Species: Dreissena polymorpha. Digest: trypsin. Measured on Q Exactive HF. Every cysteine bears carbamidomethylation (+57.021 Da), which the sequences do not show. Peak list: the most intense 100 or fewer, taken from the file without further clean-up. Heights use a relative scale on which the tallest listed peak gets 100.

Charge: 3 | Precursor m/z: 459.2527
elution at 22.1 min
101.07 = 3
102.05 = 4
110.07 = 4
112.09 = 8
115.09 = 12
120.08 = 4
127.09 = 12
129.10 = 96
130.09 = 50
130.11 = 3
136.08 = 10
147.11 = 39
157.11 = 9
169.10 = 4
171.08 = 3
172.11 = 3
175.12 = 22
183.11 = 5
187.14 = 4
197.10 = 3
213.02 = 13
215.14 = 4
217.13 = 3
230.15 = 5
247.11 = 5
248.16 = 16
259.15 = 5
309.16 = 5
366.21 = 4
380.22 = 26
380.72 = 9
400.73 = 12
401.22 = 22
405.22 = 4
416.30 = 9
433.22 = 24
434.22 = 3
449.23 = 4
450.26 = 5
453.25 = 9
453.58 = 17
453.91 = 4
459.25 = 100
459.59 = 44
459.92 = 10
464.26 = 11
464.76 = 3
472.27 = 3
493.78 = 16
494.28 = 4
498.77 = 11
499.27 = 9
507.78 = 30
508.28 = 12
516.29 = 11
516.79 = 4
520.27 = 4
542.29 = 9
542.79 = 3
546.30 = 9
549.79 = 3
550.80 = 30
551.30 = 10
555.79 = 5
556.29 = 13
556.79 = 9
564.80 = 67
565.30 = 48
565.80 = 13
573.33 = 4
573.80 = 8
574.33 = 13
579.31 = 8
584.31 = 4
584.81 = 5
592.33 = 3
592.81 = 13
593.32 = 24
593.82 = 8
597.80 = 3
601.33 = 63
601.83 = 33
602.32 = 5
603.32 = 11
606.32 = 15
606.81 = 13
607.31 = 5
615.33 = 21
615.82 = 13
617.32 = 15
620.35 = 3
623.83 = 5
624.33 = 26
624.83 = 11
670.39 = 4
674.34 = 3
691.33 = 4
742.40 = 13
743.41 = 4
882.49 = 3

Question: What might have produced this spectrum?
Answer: RFELGRPASNTK (prob. 99%)

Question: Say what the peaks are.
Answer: 102.05 -> imm. E, 112.09 -> imm. R-NH3, 120.08 -> imm. F, 129.10 -> y1-H2O, 130.09 -> y1-NH3, 130.11 -> y1-H2O+i, 147.11 -> y1, 169.10 -> int. PA, 230.15 -> y2-H2O, 248.16 -> y2, 309.16 -> y6²⁺, 380.22 -> b6²⁺, 380.72 -> b6²⁺+i, 405.22 -> a3, 433.22 -> b3, 449.23 -> y4, 453.25 -> prec-H2O³⁺, 453.58 -> prec-NH3³⁺, 453.91 -> prec-NH3³⁺+i, 459.25 -> prec³⁺, 459.59 -> prec³⁺+i, 459.92 -> prec³⁺+2i, 464.26 -> b8²⁺, 464.76 -> b8²⁺+i, 472.27 -> y9²⁺, 498.77 -> b9-H2O²⁺, 499.27 -> b9-H2O²⁺+i, 507.78 -> b9²⁺, 508.28 -> b9²⁺+i, 520.27 -> y5, 546.30 -> b4, 555.79 -> b10-H2O²⁺, 556.29 -> b10-NH3²⁺, 556.79 -> b10-NH3²⁺+i, 564.80 -> b10²⁺, 565.30 -> b10²⁺+i, 565.80 -> b10²⁺+2i, 601.33 -> y11-H2O²⁺, 601.83 -> y11-H2O²⁺+i, 602.32 -> y11-H2O²⁺+2i, 603.32 -> b5, 606.32 -> b11-H2O²⁺, 606.81 -> b11-H2O²⁺+i, 607.31 -> b11-H2O²⁺+2i, 615.33 -> b11²⁺, 615.82 -> b11²⁺+i, 617.32 -> y6, 742.40 -> b6-NH3

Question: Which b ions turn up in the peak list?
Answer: b3, b4, b5, b6, b8, b9, b10 and b11.

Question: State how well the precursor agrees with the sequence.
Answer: The expected m/z is 459.2529, making the error -0.4 ppm.

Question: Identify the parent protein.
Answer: 40S ribosomal protein S8 (DPMN_022731, A0A9D4SBX3), residues 26 to 37.

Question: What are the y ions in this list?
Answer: y1, y2, y4, y5, y6 and y9.